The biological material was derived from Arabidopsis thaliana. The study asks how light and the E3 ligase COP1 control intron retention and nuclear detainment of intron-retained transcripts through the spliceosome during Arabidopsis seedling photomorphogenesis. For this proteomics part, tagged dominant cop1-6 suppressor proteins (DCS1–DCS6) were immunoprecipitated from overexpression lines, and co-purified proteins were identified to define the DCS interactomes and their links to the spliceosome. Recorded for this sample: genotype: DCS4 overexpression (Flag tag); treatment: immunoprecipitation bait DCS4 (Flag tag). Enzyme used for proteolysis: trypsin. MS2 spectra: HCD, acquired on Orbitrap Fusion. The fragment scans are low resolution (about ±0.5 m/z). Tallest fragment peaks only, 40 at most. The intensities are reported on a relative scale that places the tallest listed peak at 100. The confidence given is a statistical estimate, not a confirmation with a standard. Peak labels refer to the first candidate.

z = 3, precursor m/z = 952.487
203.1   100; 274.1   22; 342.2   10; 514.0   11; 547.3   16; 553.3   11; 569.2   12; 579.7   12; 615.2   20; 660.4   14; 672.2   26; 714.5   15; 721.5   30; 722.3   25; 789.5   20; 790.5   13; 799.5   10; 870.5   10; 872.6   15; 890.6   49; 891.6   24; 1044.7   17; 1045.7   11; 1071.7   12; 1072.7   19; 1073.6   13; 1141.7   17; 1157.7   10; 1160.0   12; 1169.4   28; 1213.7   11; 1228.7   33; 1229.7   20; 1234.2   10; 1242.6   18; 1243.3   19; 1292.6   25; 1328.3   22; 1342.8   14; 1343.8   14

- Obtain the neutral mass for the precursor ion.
  M = (m/z − 1.00728) × 3 = 2854.439 Da.

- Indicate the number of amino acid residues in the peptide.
  The peptide has 27 residues.

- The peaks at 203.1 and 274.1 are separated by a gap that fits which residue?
  It works out to 71.0, which fits alanine (A) (residue mass 71.0).

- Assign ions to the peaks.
  y2 203.1
y3 274.1
y7 714.5
y10 1072.7
y13 1343.8
b4 547.3
b5 660.4
b6 789.5
b7 890.6
b9 1044.7
b10 1157.7
b10++ 579.7
b11 1228.7
b11++ 615.2
b12 1342.8
b12++ 672.2
b13++ 721.5
b20++ 1071.7
b23++ 1242.6
b7-H2O 872.6
b22-H2O++ 1160.0
b6 13C 790.5
b7 13C 891.6
b9 13C 1045.7
y10 13C 1073.6
b11 13C 1229.7

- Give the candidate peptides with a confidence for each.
  FRQDIETPGLANVAATVMNLHGFVAPS - firm, 99%